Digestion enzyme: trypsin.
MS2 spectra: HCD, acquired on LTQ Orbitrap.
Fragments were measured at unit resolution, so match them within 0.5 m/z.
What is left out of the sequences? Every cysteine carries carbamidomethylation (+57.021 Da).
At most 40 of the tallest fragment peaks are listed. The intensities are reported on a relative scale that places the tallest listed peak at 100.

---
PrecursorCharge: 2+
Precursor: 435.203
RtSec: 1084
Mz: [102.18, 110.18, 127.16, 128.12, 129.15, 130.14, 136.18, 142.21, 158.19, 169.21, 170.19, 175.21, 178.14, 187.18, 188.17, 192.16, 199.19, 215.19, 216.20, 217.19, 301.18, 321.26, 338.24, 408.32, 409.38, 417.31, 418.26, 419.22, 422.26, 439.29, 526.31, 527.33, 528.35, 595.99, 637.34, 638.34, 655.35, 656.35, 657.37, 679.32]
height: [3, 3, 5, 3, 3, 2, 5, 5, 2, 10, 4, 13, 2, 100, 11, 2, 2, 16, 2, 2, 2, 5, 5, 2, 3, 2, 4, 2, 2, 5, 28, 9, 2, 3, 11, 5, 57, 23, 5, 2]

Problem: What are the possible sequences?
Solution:
* DVESTYR (confident, 99%)

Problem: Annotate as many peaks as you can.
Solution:
- 175.21: y1+
- 338.24: y2+
- 439.29: y3+
- 526.31: y4+
- 655.35: y5+
- 215.19: b2+
- 321.26: y2-NH3+
- 637.34: y5-H2O+
- 187.18: a2+
- 136.18: imm Y
- 527.33: y4+ M+1
- 656.35: y5+ M+1